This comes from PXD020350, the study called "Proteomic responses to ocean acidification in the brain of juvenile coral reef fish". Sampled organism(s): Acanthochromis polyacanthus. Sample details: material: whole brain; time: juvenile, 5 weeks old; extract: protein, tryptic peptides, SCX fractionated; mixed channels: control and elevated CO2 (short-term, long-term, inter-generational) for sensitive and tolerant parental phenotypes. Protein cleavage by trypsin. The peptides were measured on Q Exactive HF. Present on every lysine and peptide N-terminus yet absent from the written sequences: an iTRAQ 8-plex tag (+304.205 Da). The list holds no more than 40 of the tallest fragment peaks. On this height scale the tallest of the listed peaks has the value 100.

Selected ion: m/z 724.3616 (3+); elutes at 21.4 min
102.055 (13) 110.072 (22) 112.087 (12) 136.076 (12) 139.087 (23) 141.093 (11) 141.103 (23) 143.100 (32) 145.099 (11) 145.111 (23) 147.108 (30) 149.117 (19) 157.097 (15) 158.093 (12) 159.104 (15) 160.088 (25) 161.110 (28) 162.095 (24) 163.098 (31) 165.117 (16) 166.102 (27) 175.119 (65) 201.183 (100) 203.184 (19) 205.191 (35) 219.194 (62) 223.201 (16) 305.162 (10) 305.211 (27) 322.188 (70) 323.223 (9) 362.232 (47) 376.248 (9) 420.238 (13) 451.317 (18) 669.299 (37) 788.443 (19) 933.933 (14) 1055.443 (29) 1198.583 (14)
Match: GPLTDTARPSSDMSEFR (90%)
Molecular formula: C84[13C]7H147N26[15N]O32S; Intensity explained: 33%; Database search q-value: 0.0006; Protein: NAD-dependent protein deacylase sirtuin-5, mitochondrial (SIRT5, A0A3Q1GUV4); Position in protein: 23-39; Species: Acanthochromis polyacanthus; Order taken from the database: P2-D5, T6-R8, P9-D12, M13-E15
Fragment assignments:
102.055	imm(E)
112.087	imm(R-17)
158.093	y1-17
175.119	y1
305.162	y2-17
305.211	cleaved tag
322.188	y2
362.232	b1
669.299	y5
788.443	b5
1055.443	y9